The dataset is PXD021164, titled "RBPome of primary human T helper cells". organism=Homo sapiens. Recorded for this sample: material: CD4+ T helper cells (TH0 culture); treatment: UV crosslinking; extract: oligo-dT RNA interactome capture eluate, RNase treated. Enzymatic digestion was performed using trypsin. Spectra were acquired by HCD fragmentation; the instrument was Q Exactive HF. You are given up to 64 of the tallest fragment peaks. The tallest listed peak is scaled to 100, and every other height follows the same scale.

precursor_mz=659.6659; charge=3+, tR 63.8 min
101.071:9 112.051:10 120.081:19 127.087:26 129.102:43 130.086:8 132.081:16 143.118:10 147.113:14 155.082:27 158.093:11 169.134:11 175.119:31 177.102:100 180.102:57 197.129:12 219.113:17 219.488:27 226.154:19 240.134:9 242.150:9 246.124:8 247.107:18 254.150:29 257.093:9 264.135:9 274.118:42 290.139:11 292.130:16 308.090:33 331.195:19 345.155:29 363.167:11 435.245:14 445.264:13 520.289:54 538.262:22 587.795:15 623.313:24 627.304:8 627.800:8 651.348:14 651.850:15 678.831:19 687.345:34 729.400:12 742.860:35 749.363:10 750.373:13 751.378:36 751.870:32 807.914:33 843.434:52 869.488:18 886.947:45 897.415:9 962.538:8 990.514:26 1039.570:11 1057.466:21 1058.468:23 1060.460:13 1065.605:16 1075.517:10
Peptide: (+57.02)-FSALQQAVPTESTDNRR (85%)
Modified residues: carbamidomethylation on the N-terminus
Monoisotopic mass: 1975.9712 Da
Intensity explained: 47%
Bonds covered: 10 of 16
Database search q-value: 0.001
Protein: Eukaryotic translation initiation factor 4 gamma 1 (EIF4G1, Q04637)
Order not fixed by the main ion series: P9-D14, N15-R16
Annotation:
- 175.119: y1
- 445.264: y3
- 1075.517: y9
- 538.262: y9²⁺
- 587.795: y10²⁺
- 623.313: y11²⁺
- 687.345: y12²⁺
- 751.378: y13²⁺
- 807.914: y14²⁺
- 843.434: y15²⁺
- 886.947: y16²⁺
- 292.130: b2
- 363.167: b3
- 158.093: y1-NH3
- 678.831: y12-NH3²⁺
- 742.860: y13-NH3²⁺
- 274.118: b2-H2O
- 345.155: b3-H2O
- 177.102: a1
- 264.135: a2
- 169.134: int(VP-CO)
- 197.129: int(VP)
- 242.150: int(LQ)
- 101.071: imm. Q
- 120.081: imm. F